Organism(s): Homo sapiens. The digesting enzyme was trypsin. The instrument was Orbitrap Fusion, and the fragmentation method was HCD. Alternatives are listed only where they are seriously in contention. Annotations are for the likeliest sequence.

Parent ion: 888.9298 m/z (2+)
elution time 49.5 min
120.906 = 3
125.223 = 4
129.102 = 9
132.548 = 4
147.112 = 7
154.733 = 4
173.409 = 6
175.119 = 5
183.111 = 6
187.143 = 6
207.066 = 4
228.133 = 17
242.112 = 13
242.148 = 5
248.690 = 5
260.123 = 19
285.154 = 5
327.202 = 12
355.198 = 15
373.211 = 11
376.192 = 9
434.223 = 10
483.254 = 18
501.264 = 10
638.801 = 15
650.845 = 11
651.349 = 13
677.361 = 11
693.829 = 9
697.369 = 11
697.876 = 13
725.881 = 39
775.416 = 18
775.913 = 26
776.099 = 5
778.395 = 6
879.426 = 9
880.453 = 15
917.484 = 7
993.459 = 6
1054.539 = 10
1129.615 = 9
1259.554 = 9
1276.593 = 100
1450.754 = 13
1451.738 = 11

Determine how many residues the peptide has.
It contains 16 residues.

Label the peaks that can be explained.
175.119 (y1), 228.133 (int LN), 242.112 (b3-H2O), 242.148 (int LQ), 260.123 (b3), 355.198 (b4-H2O), 373.211 (b4), 376.192 (y3), 483.254 (b5-H2O), 501.264 (b5), 638.801 (y11^2), 677.361 (y6), 693.829 (y12-H2O^2), 879.426 (y8), 993.459 (y9), 1259.554 (y11-NH3), 1276.593 (y11)

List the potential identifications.
TGTLQPWNSDSTLNSR
Match confidence: confident, 99%

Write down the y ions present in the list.
y1, y3, y6, y8, y9 and y11.

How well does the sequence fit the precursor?
By calculation the m/z is 888.9292, which means an error of +0.7 ppm.

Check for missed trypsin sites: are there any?
No missed cleavages.

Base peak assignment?
m/z: 1276.593 | Ion: y11 | Description: the last 11 residues (PWNSDSTLNSR), charge 1+